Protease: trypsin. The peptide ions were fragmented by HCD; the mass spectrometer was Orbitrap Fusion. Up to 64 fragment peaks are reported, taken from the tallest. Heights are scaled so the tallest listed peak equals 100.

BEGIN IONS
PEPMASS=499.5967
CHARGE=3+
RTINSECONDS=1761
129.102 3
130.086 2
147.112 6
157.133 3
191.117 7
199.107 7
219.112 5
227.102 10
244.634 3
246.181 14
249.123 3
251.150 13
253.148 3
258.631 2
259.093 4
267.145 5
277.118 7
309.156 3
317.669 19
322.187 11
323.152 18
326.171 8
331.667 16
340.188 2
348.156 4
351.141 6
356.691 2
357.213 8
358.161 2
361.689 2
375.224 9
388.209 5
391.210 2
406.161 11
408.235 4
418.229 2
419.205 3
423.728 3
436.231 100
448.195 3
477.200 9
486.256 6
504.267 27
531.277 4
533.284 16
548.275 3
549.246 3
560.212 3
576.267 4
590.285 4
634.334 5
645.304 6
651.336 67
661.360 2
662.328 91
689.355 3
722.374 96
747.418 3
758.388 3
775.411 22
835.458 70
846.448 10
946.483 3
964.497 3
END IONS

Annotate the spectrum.
147.112	y1 +K
246.181	y2 +V
375.224	y3 +E
504.267	y4 +E
651.336	y5 +F
326.171	y5²⁺
722.374	y6 +A
361.689	y6²⁺
835.458	y7 +L
418.229	y7²⁺
964.497	y8 +E
531.277	y9²⁺ +P
251.150	b2 +IH
322.187	b3 +A
436.231	b4 +N
533.284	b5 +P
267.145	b5²⁺
662.328	b6 +E
331.667	b6²⁺
775.411	b7 +L
388.209	b7²⁺
846.448	b8 +A
423.728	b8²⁺
129.102	y1-H2O
130.086	y1-NH3
357.213	y3-H2O
486.256	y4-H2O
946.483	y8-H2O
419.205	b4-NH3
258.631	b5-NH3²⁺
645.304	b6-NH3
323.152	b6-NH3²⁺
758.388	b7-NH3
408.235	a4
634.334	a6
747.418	a7
191.117	int. AF-CO
199.107	int. PE-CO
219.112	int. AF
227.102	int. PE
249.123	int. FE-CO
259.093	int. EE
277.118	int. FE
340.188	int. PEL
348.156	int. AFE
358.161	int. EEV
406.161	int. FEE
477.200	int. AFEE

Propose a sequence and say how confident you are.
IHANPELAFEEVK (confidence 99%)

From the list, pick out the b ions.
b2, b3, b4, b5, b6, b7 and b8.

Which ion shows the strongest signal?
For m/z 436.231, the assignment is b4: the first 4 residues (IHAN), charge 1+.

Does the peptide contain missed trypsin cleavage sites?
The peptide contains none.